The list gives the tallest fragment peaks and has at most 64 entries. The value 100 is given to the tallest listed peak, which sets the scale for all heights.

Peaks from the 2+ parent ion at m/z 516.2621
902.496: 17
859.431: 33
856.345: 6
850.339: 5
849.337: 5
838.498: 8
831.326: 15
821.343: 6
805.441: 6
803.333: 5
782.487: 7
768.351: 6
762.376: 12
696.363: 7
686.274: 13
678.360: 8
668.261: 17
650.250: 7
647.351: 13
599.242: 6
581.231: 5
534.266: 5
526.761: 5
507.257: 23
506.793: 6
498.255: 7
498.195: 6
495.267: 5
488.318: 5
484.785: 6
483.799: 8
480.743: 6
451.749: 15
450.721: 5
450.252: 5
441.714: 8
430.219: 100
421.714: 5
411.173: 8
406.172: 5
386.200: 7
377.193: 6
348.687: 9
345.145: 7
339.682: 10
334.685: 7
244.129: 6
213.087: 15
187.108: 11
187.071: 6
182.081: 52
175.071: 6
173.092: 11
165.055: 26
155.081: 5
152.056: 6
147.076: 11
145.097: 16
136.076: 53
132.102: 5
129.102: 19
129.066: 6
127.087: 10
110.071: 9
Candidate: ATPDIKSHY, probability 0.99
Formula: C46H70N12O15
Theoretical neutral mass: 1030.5084 Da
Share of listed intensity explained: 49%
Backbone bonds with an ion: 7 of 8
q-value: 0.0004
Protein match: Calcium and integrin-binding protein 1 (CIB1, Q99828)
Position in protein: 102-110
Protein's organism: Homo sapiens
Residues the ladder does not order: S7-H8
Explained peaks: 430.219 is y7^2; 136.076 is imm(Y); 182.081 is y1; 859.431 is y7; 507.257 is p-H2O^2; 145.097 is a2; 213.087 is internal PD; 647.351 is y5; 762.376 is y6; 173.092 is b2; 110.071 is imm(H); 678.360 is internal PDIKSH; 498.255 is b5; 480.743 is y8^2; 155.081 is b2-H2O; 406.172 is y3; 534.266 is y4
Likely co-fragmented peptide: SSDAHTSYY [z=2] - 175.071 is b2; 345.145 is y2; 498.195 is b5; 599.242 is b6; 686.274 is b7; 849.337 is b8; 856.345 is y7

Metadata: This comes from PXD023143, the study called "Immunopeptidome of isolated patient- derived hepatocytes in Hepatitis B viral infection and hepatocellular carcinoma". Species: Homo sapiens. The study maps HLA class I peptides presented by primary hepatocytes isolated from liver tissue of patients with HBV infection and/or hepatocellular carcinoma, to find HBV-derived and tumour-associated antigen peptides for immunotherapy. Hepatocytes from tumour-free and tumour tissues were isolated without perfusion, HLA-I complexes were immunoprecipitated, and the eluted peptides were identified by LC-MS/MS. The sample: extract: HLA-I bound peptides (immunoprecipitation). These peptides were analyzed without prior protease digestion. Measured on Orbitrap Fusion Lumos (HCD).